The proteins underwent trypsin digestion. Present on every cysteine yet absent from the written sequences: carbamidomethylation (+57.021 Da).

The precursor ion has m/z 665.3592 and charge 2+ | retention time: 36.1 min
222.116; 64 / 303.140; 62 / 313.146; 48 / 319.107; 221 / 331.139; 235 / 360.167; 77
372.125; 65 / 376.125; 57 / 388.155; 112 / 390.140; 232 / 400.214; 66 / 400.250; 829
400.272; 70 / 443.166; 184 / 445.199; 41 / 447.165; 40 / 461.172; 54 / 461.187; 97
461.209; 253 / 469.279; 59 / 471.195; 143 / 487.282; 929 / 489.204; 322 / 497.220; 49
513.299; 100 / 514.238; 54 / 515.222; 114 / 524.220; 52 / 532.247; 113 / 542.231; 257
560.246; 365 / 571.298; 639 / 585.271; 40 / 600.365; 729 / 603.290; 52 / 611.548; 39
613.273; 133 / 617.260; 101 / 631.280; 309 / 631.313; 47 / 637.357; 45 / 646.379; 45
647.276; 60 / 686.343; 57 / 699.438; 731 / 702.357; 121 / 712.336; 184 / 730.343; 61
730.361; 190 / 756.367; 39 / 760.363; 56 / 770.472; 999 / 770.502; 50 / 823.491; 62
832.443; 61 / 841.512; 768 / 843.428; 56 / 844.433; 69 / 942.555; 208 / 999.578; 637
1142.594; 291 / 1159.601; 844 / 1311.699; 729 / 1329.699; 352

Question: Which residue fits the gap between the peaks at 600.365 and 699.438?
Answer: The spacing of 99.073 matches valine (V), whose residue mass is 99.068.

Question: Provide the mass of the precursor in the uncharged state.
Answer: A neutral mass of 1328.704 Da follows from (m/z − 1.00728) × 2.

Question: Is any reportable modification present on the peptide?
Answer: No modifications to list.

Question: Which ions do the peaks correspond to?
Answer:
- y8, 770.472
- y5, 487.282
- y12, 1159.601
- y4, 400.250
- y9, 841.512
- y7, 699.438
- y6, 600.365
- y12-H2O^2+, 571.298
- y11, 999.578
- b6, 560.246
- parent, 1329.699
- b5, 489.204
- b7, 631.280
- y12-NH3, 1142.594
- b6-H2O, 542.231
- b3, 331.139
- CGTA internal, 390.140
- CGT internal, 319.107
- y10, 942.555
- b8, 730.361
- b8-H2O, 712.336
- b5-H2O, 471.195
- b7-H2O, 613.273
- a8, 702.357
- a6, 532.247
- b4, 388.155
- a4, 360.167
- a3, 303.140
- y9-H2O, 823.491
- y5-H2O, 469.279
- b9, 843.428
- a7, 603.290

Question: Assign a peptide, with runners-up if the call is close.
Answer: GLCGTAAVISPVGK
Conf.: 99%

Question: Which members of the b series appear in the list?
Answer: b3, b4, b5, b6, b7, b8 and b9.

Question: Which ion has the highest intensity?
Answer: Peak m/z 770.472 -> y8: the last 8 residues (AVISPVGK), charge 1+.